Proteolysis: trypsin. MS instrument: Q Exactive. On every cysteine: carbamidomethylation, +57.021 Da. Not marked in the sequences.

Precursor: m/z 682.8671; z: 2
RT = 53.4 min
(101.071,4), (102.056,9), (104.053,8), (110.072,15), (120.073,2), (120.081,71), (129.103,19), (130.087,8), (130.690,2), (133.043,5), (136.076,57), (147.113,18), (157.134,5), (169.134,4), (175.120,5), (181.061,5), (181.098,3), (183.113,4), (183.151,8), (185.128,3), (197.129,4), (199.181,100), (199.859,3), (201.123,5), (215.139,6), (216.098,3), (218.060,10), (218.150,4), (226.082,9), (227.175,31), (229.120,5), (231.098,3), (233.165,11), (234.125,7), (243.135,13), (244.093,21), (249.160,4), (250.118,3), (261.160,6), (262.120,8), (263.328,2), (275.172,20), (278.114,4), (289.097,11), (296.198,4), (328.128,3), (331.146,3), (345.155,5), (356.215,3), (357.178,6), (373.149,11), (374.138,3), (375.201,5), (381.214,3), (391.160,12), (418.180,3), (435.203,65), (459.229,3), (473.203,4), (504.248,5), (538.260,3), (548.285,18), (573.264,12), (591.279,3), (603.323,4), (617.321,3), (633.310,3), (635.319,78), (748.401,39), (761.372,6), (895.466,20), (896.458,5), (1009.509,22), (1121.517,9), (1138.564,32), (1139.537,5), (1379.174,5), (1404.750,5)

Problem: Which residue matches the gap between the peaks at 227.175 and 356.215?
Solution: The difference is 129.040, which corresponds to glutamate (E), residue mass 129.043.

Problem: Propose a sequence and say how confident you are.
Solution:
1. IIENFLSICGAK, high

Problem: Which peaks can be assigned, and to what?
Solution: {"102.056": "Imm-E", "120.081": "Imm-F", "129.103": "y1-H2O", "130.087": "y1-NH3", "133.043": "Imm-C(cam)", "147.113": "y1", "199.181": "a2", "201.123": "y2-NH3", "215.139": "int. IE-CO", "216.098": "int. EN-CO", "218.060": "int. CG", "218.150": "y2", "226.082": "int. EN-H2O", "227.175": "b2", "233.165": "int. FL-CO", "234.125": "int. NF-CO", "243.135": "int. IE", "244.093": "int. EN", "261.160": "int. FL", "262.120": "int. NF", "275.172": "y3", "289.097": "int. CGA", "331.146": "int. ICG", "356.215": "b3", "357.178": "int. IEN", "373.149": "int. ENF-H2O", "375.201": "int. NFL", "391.160": "int. ENF", "418.180": "y4-NH3", "435.203": "y4", "504.248": "int. IENF", "548.285": "y5", "617.321": "b5", "635.319": "y6", "748.401": "y7", "895.466": "y8", "1009.509": "y9", "1121.517": "y10-NH3", "1138.564": "y10"}

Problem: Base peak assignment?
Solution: m/z 199.181 represents a2, namely the first 2 residues (II), charge 1+, minus CO.

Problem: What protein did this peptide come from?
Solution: GMP synthase [glutamine-hydrolyzing] (guaA, S5ZS62, Treponema pedis), residues 183 to 194.

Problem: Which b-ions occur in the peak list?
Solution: b2, b3 and b5.